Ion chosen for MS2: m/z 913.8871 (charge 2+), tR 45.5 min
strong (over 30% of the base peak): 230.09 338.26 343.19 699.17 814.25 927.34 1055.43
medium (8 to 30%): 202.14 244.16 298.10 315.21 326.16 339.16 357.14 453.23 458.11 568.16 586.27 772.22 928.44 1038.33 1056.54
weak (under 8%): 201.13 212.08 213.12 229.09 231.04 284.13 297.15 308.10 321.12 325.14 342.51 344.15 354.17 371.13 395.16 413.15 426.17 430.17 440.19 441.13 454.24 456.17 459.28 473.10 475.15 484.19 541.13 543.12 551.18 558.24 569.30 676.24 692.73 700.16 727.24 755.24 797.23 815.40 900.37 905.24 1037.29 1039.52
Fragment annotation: 338.26 y2; 453.23 y3; 699.17 y5; 814.25 y6; 927.34 y7; 1055.43 y8; 230.09 b2; 343.19 b3; 458.11 b4; 586.27 b5; 772.22 b6; 900.37 b7; 321.12 y2-NH3; 551.18 y4-NH3; 797.23 y6-NH3; 1038.33 y8-NH3; 212.08 b2-H2O; 325.14 b3-H2O; 326.16 b3-NH3; 440.19 b4-H2O; 441.13 b4-NH3; 755.24 b6-NH3; 202.14 a2; 315.21 a3; 430.17 a4; 558.24 a5; 568.16 y4 or b5-H2O; 454.24 y3 isotope; 459.28 b4 isotope; 700.16 y5 isotope; 815.40 y6 isotope; 928.44 y7 isotope; 1039.52 y8-NH3 isotope; 1056.54 y8 isotope
Possible peptides:
1. NDIDQWQLDMDDYR	0.99
Mods: none
Chemical formula: C77H111N21O29S
Precursor error: +1.1 ppm
Bonds covered: 10 of 13
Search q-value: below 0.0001
Source protein: Uncharacterized lipoprotein YcdA (ycdA, O34538)
Residues whose order the peaks leave open: N1-D2, M10-D11, Y13-R14

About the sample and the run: The sample was sourced from Bacillus subtilis subsp. subtilis NCIB 3610 = ATCC 6051 = DSM 10. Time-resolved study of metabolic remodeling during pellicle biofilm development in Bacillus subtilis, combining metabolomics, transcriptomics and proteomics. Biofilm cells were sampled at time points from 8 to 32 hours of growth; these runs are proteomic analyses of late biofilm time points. The protease used was trypsin. Fragmentation method: HCD. Expect fragment mass errors of up to 0.5 m/z.